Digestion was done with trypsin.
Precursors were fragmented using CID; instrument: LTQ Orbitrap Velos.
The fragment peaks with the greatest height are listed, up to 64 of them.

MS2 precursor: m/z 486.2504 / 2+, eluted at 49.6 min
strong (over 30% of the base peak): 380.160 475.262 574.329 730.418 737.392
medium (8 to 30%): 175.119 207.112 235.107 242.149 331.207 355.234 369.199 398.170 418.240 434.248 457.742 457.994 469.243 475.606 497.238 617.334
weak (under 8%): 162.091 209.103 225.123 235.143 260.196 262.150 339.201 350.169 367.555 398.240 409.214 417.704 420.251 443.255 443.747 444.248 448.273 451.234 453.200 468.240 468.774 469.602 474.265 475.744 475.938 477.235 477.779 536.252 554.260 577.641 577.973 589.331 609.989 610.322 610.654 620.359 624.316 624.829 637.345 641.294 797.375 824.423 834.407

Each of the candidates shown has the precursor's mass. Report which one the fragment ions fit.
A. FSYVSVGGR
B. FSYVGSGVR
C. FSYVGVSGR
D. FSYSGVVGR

Final answer: B, FSYVGSGVR.

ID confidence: 0.99
Matched peaks: 175.12 = y1, 207.11 = a2, 235.11 = b2, 331.21 = y3, 350.17 = internal-SYV, 369.20 = y7^2+, 380.16 = b3-18, 398.17 = b3, 418.24 = y4, 469.24 = a4, 475.26 = y5, 497.24 = b4, 536.25 = b5-18, 554.26 = b5, 574.33 = y6, 641.29 = b6, 737.39 = y7, 797.38 = b8, 824.42 = y8